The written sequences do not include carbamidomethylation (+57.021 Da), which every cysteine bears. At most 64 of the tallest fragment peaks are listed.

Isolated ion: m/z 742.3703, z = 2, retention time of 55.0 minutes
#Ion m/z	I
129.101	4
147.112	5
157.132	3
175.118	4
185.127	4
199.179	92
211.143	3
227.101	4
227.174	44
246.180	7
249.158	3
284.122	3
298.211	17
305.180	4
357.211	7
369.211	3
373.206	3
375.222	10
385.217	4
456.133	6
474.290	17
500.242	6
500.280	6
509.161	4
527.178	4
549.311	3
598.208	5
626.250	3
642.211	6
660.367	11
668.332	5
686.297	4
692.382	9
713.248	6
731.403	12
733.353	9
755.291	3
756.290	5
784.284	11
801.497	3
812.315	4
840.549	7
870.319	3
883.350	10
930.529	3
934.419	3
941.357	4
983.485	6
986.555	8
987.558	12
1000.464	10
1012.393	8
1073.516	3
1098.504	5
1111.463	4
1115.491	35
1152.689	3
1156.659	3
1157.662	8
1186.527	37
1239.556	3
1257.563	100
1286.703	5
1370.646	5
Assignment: IIAADN[Ammonia-loss]GDAWVEVK
Reliability: more likely than not
Competing matches: none
Observed mass: 1482.726 Da
Interpreted peaks:
y1-H2O: 129.101
y1: 147.112
IA-CO internal: 157.132
IA internal: 185.127
a2: 199.179
b2: 227.174
y2: 246.180
b3: 298.211
y3-H2O: 357.211
y3: 375.222
y4: 474.290
y5: 660.367
y6: 731.403
y9: 1000.464
y10: 1115.491
y11: 1186.527
y12-H2O: 1239.556
y12: 1257.563
y13: 1370.646

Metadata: Peptides were produced with trypsin as the protease. Instrument: Orbitrap Fusion Lumos, HCD.